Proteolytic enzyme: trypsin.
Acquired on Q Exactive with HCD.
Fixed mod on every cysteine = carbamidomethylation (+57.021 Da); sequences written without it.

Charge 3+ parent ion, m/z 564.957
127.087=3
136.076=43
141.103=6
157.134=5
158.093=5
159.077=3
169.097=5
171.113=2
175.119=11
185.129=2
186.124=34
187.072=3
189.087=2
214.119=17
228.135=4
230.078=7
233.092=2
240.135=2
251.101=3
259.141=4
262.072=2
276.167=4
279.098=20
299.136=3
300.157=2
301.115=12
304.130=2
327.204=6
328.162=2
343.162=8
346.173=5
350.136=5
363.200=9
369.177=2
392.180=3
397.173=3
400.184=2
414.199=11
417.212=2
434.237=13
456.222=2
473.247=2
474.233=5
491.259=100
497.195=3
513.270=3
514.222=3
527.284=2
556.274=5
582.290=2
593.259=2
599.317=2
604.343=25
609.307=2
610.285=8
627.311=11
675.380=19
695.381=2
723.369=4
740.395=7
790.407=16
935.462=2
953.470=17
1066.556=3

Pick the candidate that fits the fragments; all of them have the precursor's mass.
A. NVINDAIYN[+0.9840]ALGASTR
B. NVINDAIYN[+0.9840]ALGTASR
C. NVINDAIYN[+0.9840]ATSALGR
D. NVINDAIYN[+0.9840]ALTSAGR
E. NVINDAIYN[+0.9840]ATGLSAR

NVINDAIYN[+0.9840]ALGASTR, choice A. Matched fragment ions of the b and y series: 15 for A, 13 for B, 11 for C, 12 for D and 11 for E.

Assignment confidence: 99%
Peak annotations:
immonium Y 136.076
AI-CO internal 157.134
y1-NH3 158.093
AS internal 159.077
LG internal 171.113
y1 175.119
AI internal 185.129
a2 186.124
DA internal 187.072
ST internal 189.087
b2 214.119
IN internal 228.135
ND internal 230.078
YN[+0.9840]-CO internal 251.101
y2-NH3 259.141
y2 276.167
YN[+0.9840] internal 279.098
DAI internal 300.157
NDA internal 301.115
b3 327.204
IND internal 343.162
y3-NH3 346.173
YN[+0.9840]A internal 350.136
y3 363.200
IYN[+0.9840] internal 392.180
INDA internal 414.199
y4-NH3 417.212
y4 434.237
y13^3 456.222
y5-H2O 473.247
y5-NH3 474.233
y5 491.259
b5 556.274
a6 599.317
y6 604.343
b6-H2O 609.307
b6-NH3 610.285
b6 627.311
y7 675.380
b7-NH3 723.369
b7 740.395
y8 790.407
y9-H2O 935.462
y9 953.470
y10 1066.556